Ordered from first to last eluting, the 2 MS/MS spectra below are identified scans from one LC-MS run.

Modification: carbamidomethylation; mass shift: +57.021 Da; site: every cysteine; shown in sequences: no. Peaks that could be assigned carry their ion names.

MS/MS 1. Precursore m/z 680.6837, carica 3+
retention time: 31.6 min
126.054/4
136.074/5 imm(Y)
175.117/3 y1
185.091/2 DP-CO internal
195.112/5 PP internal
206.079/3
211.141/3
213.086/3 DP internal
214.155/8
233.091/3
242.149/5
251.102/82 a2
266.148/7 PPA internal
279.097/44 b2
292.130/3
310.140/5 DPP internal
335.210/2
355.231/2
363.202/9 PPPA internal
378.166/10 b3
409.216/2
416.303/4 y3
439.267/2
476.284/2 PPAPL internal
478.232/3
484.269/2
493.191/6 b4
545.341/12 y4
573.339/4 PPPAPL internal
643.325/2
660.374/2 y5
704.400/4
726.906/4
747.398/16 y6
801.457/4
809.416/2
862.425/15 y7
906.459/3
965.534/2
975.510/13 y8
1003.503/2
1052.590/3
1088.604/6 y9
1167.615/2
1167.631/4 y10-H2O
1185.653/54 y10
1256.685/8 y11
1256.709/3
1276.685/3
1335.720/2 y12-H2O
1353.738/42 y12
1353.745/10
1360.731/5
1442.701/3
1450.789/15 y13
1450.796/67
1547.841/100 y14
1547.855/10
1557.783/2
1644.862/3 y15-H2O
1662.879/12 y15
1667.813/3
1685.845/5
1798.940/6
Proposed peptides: {"DYVDPPPAPLIDSDELKR": 0.99}

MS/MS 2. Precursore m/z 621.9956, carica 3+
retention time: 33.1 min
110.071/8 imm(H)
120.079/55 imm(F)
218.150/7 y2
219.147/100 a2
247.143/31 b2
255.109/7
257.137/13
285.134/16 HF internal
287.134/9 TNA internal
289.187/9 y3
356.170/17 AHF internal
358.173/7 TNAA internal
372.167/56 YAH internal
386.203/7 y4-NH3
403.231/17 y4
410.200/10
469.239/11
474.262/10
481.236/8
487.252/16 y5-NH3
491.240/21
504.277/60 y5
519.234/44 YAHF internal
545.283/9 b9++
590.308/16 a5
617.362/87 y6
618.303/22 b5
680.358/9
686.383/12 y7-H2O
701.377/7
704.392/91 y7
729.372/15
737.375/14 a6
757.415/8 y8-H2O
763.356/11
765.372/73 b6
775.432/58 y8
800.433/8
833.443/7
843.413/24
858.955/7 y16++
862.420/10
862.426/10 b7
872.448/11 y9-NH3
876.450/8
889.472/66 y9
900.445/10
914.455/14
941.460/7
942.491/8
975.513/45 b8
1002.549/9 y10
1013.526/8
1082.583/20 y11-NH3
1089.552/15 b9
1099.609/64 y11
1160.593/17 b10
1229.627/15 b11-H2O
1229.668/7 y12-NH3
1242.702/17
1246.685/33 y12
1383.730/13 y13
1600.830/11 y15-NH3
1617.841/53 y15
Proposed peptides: {"FVYAHFPINASITNAAK": 0.99}

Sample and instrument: Sample details: material: purified virions; extract: phosphopeptide enrichment (IMAC). Protease used: trypsin. The measurements were made on TripleTOF 5600.